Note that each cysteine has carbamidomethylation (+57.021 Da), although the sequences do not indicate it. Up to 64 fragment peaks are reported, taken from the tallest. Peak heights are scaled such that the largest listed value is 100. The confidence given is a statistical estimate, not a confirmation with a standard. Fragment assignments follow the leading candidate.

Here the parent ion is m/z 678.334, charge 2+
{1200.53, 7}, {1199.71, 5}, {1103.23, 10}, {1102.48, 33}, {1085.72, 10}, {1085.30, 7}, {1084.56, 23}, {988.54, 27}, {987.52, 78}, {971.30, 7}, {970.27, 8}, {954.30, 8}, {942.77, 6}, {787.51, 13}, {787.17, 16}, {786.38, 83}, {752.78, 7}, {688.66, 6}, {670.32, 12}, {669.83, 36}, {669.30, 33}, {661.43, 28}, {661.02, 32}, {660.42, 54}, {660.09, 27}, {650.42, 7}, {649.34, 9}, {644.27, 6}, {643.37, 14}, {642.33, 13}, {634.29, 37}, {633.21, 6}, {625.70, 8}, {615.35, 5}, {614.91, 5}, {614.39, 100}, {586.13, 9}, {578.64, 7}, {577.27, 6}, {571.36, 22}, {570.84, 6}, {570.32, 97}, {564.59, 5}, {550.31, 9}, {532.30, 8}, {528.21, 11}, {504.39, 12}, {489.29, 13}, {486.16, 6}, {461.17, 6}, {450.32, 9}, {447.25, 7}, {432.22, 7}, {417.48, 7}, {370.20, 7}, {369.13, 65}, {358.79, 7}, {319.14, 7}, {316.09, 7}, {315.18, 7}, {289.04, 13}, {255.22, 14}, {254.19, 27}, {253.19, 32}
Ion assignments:
y5 570.32
b7 786.38
y9 987.52
b3 369.13
precursor-H2O++ 669.30
y10 1102.48
y9 M+1 988.54
b10 1084.56
a6 643.37
b8++ 450.32
b3 M+1 370.20
y11 1199.71
Candidates, best first: {"RPDSQSDLANPR": "secure, 99%"}
Elemental formula: C54H90N20O21
Calculated monoisotopic mass: 1354.6589 Da
Backbone bonds with an ion: 6 of 11
Source protein: Myosin motor domain-containing protein (AB1Y20_021352, A0AB34JKD2)
Stretches of unproven order: S4-D7, A9-N10, P11-R12

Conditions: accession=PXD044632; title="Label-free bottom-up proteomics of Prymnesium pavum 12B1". organism=Prymnesium parvum. The digestion used trypsin. Note that the data were acquired on Orbitrap Fusion with CID fragmentation. Fragment masses are of low resolution, good to about 0.5 m/z.